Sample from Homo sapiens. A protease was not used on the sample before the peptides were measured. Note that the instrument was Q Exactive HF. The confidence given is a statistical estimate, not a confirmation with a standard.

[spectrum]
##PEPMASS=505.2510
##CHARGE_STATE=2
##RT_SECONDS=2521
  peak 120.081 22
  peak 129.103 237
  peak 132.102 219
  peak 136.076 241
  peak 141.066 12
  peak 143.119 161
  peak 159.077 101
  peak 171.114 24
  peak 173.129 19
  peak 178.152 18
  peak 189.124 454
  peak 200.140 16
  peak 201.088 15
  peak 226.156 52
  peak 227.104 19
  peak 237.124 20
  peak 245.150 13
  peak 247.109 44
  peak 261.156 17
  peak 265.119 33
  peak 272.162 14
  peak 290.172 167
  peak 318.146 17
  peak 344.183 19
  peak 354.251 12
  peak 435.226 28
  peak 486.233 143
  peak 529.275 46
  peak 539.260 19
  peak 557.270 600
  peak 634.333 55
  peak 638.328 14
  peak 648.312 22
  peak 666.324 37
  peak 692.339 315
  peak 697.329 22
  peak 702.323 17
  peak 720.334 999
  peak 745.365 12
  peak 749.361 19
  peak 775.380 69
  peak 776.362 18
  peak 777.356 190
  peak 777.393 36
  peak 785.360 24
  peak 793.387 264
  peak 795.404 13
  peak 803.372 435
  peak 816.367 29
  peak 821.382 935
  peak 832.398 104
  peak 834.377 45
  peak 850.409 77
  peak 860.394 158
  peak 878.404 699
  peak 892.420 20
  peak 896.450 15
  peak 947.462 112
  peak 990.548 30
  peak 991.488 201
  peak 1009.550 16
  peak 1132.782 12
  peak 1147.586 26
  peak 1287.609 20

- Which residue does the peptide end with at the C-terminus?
  Leucine or isoleucine, i.e. L/I.

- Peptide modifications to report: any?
  Modifications to report: none.

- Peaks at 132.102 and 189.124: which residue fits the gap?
  The gap equals 57.022 and corresponds to glycine (G), which has a residue mass of 57.021.

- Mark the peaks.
  132.102	y1 +L
189.124	y2 +G
290.172	y3 +T
486.233	b4
557.270	b5 +A
720.334	b6 +Y
821.382	b7 +T
878.404	b8 +G
171.114	y2-H2O
272.162	y3-H2O
435.226	y4-H2O
539.260	b5-H2O
702.323	b6-H2O
803.372	b7-H2O
860.394	b8-H2O
529.275	a5
692.339	a6
793.387	a7
850.409	a8
141.066	int(TG-H2O)
159.077	int(TG)
201.088	int(EA)
237.124	int(YT-CO)
247.109	int(YT-H2O)
265.119	int(YT)
136.076	imm. Y

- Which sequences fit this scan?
  * REAEAYTGL	confident, 99%

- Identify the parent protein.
  E3 ubiquitin-protein ligase Praja-2 (PJA2, O43164), residues 207 to 215.

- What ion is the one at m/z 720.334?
  Peak at m/z 720.334, assigned b6: the first 6 residues (REAEAY), charge 1+.

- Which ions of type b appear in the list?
  b4, b5, b6, b7 and b8.

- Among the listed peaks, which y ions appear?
  y1, y2 and y3.